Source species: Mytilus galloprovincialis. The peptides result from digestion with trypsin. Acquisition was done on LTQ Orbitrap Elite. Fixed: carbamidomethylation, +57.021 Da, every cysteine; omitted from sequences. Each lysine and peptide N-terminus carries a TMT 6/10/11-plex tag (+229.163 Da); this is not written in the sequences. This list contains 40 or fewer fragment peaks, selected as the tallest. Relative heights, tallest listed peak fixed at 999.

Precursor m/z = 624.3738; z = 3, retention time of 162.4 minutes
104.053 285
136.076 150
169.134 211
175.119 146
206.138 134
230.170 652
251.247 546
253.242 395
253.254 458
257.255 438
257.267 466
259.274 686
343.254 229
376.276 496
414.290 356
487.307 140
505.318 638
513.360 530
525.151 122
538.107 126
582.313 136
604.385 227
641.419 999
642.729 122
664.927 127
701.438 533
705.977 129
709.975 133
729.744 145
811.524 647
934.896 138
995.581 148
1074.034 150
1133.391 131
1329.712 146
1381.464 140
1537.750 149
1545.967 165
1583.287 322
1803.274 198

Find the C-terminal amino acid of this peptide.
The residue is lysine (K).

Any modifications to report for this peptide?
The answer is no.

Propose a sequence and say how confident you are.
  LAVQLGMLDPVEK (confidence 99%)

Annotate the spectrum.
Imm-M: 104.053
intact tag: 230.170
b(1)+: 343.254
y(1)+: 376.276
b(2)+: 414.290
y(2)-H2O+: 487.307
y(2)+: 505.318
b(3)+: 513.360
y(3)+: 604.385
b(4)+: 641.419
y(4)+: 701.438
b(6)+: 811.524